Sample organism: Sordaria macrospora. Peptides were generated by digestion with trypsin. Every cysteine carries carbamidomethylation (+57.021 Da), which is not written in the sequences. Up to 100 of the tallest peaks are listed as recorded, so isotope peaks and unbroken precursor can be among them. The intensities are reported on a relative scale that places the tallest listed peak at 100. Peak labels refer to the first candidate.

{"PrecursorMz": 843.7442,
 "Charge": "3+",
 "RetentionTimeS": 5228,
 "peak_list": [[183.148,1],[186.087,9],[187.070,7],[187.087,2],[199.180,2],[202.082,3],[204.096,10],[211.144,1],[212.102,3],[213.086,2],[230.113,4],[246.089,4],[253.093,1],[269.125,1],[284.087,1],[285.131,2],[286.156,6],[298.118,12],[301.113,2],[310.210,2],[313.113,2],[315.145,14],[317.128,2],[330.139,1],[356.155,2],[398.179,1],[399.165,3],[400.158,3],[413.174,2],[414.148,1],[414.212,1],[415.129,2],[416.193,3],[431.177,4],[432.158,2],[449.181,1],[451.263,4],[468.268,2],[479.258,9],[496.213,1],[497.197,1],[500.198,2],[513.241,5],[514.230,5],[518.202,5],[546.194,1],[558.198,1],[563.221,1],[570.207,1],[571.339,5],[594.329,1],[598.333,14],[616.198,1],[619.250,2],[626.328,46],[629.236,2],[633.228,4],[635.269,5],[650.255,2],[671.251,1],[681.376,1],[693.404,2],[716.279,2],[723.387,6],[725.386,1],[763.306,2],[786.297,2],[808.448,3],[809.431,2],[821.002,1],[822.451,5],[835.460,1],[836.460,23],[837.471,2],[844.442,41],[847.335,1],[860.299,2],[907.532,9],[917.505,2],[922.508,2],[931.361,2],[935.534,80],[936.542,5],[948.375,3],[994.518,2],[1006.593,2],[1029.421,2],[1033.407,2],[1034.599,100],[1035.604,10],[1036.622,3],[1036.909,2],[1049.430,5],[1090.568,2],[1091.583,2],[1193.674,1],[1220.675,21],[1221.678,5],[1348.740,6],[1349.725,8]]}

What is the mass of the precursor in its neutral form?
2528.211 Da [(m/z − 1.00728) × 3].

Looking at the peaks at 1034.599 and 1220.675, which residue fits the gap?
They sit 186.076 apart, and that matches tryptophan (W) (residue mass 186.079).

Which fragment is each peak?
204.096 is y2+ +AN; 449.181 is y4+ +MN; 563.221 is y5+ +N; 650.255 is y6+ +S; 479.258 is b4+; 626.328 is b5+ +F; 723.387 is b6+ +P; 836.460 is b7+ +L; 935.534 is b8+ +V; 468.268 is b8++; 1034.599 is b9+ +V; 1220.675 is b10+ +W; 1348.740 is b11+ +Q; 725.386 is b12++ +T; 186.087 is y2-H2O+; 187.070 is y2-NH3+; 301.113 is y3-NH3+; 432.158 is y4-NH3+; 546.194 is y5-NH3+; 633.228 is y6-NH3+; 917.505 is b8-H2O+; 199.180 is a2+; 451.263 is a4+; 598.333 is a5+; 907.532 is a8+; 183.148 is int. PL-CO; 202.082 is int. SN; 211.144 is int. PL; 212.102 is int. QT-H2O; 230.113 is int. QT; 246.089 is int. NM; 253.093 is int. DH; 285.131 is int. HF; 286.156 is int. VW; 310.210 is int. PLV; 315.145 is int. WQ; 317.128 is int. MNA; 330.139 is int. QSN; 398.179 is int. WQT-H2O; 400.158 is int. DHF; 414.212 is int. VWQ; 416.193 is int. WQT; 513.241 is int. LDHF; 936.542 is b8+ isotope; 1035.604 is b9+ isotope; 1221.678 is b10+ isotope

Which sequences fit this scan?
{"LLDHFPLVVWQTGSGTQSNMNAN": "99%"}

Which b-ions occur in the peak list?
b4, b5, b6, b7, b8, b9, b10, b11 and b12.

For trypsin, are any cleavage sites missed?
None were missed.